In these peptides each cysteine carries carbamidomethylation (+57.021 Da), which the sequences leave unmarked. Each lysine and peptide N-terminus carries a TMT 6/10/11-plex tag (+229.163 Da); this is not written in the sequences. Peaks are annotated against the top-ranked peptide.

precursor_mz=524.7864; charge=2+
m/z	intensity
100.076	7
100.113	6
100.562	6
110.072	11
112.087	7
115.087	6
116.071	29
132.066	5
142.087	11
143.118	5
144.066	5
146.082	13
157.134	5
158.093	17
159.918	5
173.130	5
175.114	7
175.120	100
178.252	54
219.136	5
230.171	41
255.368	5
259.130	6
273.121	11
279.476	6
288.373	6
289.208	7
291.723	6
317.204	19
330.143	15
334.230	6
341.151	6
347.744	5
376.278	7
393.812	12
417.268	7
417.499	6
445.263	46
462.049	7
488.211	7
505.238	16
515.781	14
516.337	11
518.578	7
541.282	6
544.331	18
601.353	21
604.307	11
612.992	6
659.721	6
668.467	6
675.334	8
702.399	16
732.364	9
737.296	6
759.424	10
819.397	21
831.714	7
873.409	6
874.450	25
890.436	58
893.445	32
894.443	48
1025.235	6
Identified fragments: 112.087 imm R-NH3 | 158.093 y1-NH3 | 175.120 y1 | 230.171 intact tag | 273.121 y2-NH3 | 289.208 a1 | 317.204 b1 | 330.143 y3-NH3 | 417.268 a2 | 445.263 b2 | 488.211 y5-NH3 | 505.238 y5 | 515.781 precursor-H2O++ | 516.337 a3 | 544.331 b3 | 601.353 b4 | 604.307 y6 | 702.399 b5 | 732.364 y7 | 759.424 b6 | 874.450 b7
Peptide: SQVGTGDR, probability 99%
Mods: only the fixed ones
Chemical formula: C39[13C]4H74N13[15N]O16
Calculated mass: 1047.5512 Da
Share of listed intensity explained: 47%
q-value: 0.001
Protein: Peptide chain release factor 1 (prfA, B8FZ76)
Residues: 294-301
Observed mass: 1047.558 Da

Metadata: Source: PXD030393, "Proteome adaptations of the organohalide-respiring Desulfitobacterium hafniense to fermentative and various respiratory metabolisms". Organism(s): Desulfitobacterium hafniense DCB-2. Recorded for this sample: strain: DCB-2; material: cells; extract: OFF-Gel peptide fraction; fraction: 08. Protein cleavage by trypsin. Acquired on Orbitrap Fusion Lumos with HCD.